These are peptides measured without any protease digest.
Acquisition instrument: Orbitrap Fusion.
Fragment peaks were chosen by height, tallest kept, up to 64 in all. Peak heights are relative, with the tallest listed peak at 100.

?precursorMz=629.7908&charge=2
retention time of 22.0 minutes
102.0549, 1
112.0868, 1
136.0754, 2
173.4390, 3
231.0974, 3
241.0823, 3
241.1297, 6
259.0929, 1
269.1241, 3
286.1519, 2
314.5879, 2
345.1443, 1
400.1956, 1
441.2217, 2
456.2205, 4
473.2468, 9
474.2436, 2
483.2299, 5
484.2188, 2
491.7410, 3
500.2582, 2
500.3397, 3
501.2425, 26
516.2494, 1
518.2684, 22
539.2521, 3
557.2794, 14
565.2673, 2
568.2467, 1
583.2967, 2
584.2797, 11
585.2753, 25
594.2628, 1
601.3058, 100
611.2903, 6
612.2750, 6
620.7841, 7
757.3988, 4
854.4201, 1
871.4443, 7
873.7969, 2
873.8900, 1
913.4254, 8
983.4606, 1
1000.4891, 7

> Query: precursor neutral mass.
1257.567 Da, the result of (m/z minus 1.00728) times 2.

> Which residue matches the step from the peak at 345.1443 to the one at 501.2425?
Observed difference: 156.0982. Matching residue: arginine (R). Residue mass: 156.1011.

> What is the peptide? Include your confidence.
EEENQKRYY (0.99)

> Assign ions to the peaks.
501.2425: y3, 1000.4891: y7, 620.7841: parent-H2O++, 871.4443: y6, 757.3988: y5, 539.2521: b8++, 231.0974: a2, 241.0823: b2-H2O, 491.7410: y7-H2O++, 484.2188: y3-NH3, 136.0754: Imm-Y, 565.2673: y8++, 854.4201: y6-NH3, 102.0549: a1, 345.1443: y2, 983.4606: y7-NH3, 112.0868: Imm-R-NH3, 259.0929: b2

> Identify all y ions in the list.
y2, y3, y5, y6, y7 and y8.

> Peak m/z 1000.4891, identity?
You are looking at y7 at m/z 1000.4891, which corresponds to the last 7 residues (ENQKRYY), charge 1+.